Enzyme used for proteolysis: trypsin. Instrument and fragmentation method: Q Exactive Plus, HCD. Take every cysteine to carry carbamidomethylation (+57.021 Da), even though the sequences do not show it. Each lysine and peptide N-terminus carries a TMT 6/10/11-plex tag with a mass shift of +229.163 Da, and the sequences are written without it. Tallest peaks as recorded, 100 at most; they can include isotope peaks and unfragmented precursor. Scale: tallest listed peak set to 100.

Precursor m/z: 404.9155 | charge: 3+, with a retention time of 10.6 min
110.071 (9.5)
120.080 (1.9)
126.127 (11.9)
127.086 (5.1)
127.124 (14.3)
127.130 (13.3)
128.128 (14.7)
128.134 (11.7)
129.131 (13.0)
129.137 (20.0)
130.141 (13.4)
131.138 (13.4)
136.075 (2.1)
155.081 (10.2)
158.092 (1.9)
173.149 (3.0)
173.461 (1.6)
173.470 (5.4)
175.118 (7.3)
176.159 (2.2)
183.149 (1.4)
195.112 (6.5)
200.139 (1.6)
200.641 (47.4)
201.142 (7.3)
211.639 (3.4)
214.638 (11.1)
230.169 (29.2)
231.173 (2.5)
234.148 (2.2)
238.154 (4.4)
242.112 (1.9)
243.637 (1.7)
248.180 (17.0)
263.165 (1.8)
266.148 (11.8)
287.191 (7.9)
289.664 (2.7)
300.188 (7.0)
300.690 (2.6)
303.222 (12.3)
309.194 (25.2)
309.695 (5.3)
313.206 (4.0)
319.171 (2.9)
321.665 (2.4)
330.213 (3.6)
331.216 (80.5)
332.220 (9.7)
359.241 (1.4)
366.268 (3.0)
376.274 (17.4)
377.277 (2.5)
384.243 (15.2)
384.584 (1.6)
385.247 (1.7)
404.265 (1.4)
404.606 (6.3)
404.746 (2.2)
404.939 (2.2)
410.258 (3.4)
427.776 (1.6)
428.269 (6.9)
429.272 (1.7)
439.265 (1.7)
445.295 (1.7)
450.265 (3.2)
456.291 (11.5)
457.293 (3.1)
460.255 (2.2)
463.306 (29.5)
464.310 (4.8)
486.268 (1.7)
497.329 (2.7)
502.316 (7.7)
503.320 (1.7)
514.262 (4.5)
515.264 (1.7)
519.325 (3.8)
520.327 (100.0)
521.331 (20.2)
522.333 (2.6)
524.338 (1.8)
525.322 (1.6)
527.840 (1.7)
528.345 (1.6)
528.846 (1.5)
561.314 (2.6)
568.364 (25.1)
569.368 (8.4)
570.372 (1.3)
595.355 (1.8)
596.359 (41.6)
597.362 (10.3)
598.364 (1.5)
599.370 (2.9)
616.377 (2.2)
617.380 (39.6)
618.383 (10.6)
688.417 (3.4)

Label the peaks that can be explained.
376.274 (y1 +K), 463.306 (y2 +S), 520.327 (y3 +G), 617.380 (y4 +P), 309.194 (y4(2+)), 688.417 (y5 +A), 331.216 (b1 +T), 428.269 (b2 +P), 525.322 (b3 +P), 596.359 (b4 +A), 445.295 (y2-H2O), 502.316 (y3-H2O), 599.370 (y4-H2O), 300.188 (y4-H2O(2+)), 410.258 (b2-H2O), 303.222 (a1), 497.329 (a3), 568.364 (a4), 127.086 (internal PG-CO), 155.081 (internal PG), 195.112 (internal PP), 242.112 (internal PGS), 266.148 (internal PPA), 230.169 (tag ion), 126.127 (reporter ion), 127.124 (reporter ion), 127.130 (reporter ion), 128.128 (reporter ion), 128.134 (reporter ion), 129.131 (reporter ion), 129.137 (reporter ion), 130.141 (reporter ion), 131.138 (reporter ion), 231.173 (tag ion iso1), 300.690 (y4-H2O(2+) iso1), 309.695 (y4(2+) iso1), 332.220 (b1 iso1), 377.277 (y1 iso1), 429.272 (b2 iso1), 464.310 (y2 iso1), 503.320 (y3-H2O iso1), 521.331 (y3 iso1), 522.333 (y3 iso2), 569.368 (a4 iso1), 570.372 (a4 iso2), 597.362 (b4 iso1), 598.364 (b4 iso2), 618.383 (y4 iso1)

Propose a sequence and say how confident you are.
1) TPPAPGSK	0.99

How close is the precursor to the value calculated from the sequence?
Calculation gives m/z 404.9166, hence an error of -2.7 ppm.

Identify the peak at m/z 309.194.
Ion: y4(2+). m/z: 309.194. Corresponds to the last 4 residues (PGSK), charge 2+.